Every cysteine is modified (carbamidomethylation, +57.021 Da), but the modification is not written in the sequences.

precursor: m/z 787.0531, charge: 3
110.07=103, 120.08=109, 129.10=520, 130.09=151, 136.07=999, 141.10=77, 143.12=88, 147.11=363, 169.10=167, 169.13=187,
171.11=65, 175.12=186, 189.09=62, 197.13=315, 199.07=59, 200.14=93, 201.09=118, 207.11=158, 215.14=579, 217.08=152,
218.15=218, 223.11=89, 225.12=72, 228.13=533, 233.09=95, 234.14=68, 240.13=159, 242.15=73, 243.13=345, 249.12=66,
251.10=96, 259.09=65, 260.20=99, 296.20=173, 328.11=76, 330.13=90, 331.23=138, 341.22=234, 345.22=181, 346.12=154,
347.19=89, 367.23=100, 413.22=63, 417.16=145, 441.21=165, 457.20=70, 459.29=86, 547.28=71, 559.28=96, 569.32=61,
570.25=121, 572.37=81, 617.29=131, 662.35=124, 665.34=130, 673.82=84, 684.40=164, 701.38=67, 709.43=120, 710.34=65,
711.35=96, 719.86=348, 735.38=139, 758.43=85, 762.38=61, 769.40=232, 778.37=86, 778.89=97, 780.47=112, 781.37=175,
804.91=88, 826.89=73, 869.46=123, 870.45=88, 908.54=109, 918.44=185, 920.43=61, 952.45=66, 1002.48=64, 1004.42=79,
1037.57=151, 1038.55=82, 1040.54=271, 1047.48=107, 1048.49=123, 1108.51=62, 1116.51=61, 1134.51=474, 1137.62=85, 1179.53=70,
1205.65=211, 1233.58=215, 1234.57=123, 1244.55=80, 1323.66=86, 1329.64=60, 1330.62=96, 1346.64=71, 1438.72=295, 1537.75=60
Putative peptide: ELYSEEAVN(deam)GETQQAHLQAIK
Est. probability: 99%
Modifications: deamidation on N9
Calculated monoisotopic mass: 2358.1339 Da
Precursor error: +1.5 ppm
Explained intensity: 40%
Bond coverage: 14 of 20
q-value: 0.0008
Observed mass: 2358.137 Da
Residues whose order the peaks leave open: E1-L2, Y3-E6, G10-E11, T12-Q13
Identified fragments: 147.11 is y1 | 260.20 is y2 | 331.23 is y3 | 459.29 is y4 | 572.37 is y5 | 709.43 is y6 | 780.47 is y7 | 908.54 is y8 | 1137.62 is y10 | 569.32 is y10++ | 662.35 is y12++ | 1438.72 is y13 | 719.86 is y13++ | 769.40 is y14++ | 804.91 is y15++ | 243.13 is b2 | 129.10 is y1-H2O | 130.09 is y1-NH3 | 711.35 is y13-NH3++ | 225.12 is b2-H2O | 215.14 is a2 | 781.37 is parent-NH3+++ | 328.11 is SEE-H2O internal | 330.13 is EEA internal | 346.12 is SEE internal | 417.16 is SEEA internal | 110.07 is H immonium | 136.07 is Y immonium

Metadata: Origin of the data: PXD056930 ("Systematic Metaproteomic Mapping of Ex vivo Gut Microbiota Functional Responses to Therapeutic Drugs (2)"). The sample: organism: human gut metagenome; material: feces (ex vivo cultured gut microbiota). Digestion was done with trypsin. For these measurements the instrument was Orbitrap Exploris 480 and fragmentation was done by HCD.